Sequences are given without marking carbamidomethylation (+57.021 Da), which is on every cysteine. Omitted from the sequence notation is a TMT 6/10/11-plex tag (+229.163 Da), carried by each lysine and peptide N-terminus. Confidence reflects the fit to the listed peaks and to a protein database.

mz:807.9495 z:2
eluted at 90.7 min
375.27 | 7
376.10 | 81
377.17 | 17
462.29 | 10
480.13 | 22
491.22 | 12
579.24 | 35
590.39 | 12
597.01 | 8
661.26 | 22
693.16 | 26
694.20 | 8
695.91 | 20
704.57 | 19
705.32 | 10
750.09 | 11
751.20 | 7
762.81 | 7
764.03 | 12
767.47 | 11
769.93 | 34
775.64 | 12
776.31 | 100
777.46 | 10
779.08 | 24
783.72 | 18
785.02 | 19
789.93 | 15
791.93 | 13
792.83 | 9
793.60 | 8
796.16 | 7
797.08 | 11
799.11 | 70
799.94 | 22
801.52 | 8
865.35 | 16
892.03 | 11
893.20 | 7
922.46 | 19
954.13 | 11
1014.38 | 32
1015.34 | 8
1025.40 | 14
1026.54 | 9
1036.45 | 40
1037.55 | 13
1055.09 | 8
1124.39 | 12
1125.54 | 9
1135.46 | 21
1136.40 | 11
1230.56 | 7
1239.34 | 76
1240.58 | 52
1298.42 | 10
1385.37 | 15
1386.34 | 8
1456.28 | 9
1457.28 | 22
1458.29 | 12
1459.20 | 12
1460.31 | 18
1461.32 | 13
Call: SYVNGGFAVDK
Confidence in the match: very high, 99%
Theoretical neutral mass: 1613.8819 Da | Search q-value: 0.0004 | Precursor neutral mass: 1613.884 Da
Peak annotations: y1+ (376.10); y1+ isotope (377.17); b2+ (480.13); y2+ (491.22); b3+ (579.24); y4+ (661.26); b4+ (693.16); b4+ isotope (694.20); precursor-H2O++ (799.11); y6+ (865.35); y7+ (922.46); b8+ (1025.40); b8+ isotope (1026.54); y8+ (1036.45); y8+ isotope (1037.55); b9+ (1124.39); b9+ isotope (1125.54); y9+ (1135.46); y9+ isotope (1136.40); b10+ (1239.34); y10+ (1298.42)

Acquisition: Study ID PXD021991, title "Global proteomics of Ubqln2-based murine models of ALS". The study covers Homo sapiens and Mus musculus. The sample: material: hippocampus; tmt channels: Ubqln2 knockout and wild type littermates mixed; method: TMT10-plex SPS-MS3, Orbitrap Fusion; fraction: 10. The peptides result from digestion with trypsin. The data were collected using CID fragmentation. Fragment tolerance: 0.5 m/z.